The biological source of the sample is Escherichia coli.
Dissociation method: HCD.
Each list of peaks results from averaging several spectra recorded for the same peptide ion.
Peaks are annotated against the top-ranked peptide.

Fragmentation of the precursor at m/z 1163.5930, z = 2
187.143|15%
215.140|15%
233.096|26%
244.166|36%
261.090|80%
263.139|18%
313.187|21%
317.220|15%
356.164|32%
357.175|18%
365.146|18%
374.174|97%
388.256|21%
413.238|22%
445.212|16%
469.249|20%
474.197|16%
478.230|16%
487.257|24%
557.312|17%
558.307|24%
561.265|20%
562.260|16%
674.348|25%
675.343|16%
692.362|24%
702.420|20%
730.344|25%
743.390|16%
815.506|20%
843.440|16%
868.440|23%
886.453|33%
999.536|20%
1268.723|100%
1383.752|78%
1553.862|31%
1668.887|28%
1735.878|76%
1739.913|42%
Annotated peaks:
* 244.17 = y2 +PK
* 743.39 = y6
* 1735.88 = y15
* 868.44 = y15^2
* 478.23 = b4
Candidate: ISYNLPVYNAFGMIEQEIPK (0.60) / another sequence or form (0.40)